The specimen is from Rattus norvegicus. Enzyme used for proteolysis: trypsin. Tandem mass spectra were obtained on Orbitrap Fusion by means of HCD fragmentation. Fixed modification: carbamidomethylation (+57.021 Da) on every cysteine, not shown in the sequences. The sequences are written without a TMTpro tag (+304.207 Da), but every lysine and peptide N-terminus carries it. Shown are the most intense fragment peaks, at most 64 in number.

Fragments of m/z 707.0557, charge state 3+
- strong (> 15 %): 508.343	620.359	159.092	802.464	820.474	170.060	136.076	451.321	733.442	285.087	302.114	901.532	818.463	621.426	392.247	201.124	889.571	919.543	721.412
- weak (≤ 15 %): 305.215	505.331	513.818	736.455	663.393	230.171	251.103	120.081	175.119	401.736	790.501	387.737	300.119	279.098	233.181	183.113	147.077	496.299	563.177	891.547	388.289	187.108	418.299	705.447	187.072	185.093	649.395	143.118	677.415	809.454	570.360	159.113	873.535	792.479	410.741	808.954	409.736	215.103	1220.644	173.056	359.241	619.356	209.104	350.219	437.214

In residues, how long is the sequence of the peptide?
13 residues long.

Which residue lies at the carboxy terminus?
Lysine, symbol K.

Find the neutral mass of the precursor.
The calculation (m/z − 1.00728) × 3 returns 2118.145 Da.

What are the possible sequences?
SLDISVWDYDIGK (confidence 0.99)

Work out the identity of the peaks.
mz,ion
451.321,y1
508.343,y2
621.426,y3
736.455,y4
392.247,b1
505.331,b2
620.359,b3
733.442,b4
820.474,b5
919.543,b6
1220.644,b8
802.464,b5-H2O
901.532,b6-H2O
705.447,a4
792.479,a5
891.547,a6
159.113,internal-SV-CO
183.113,internal-IS-H2O
187.108,internal-SV
201.124,internal-IS
251.103,internal-DY-CO
279.098,internal-DY
302.114,internal-WD
136.076,immonium Y
159.092,immonium W
305.215,intact tag

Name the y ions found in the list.
y1, y2, y3 and y4.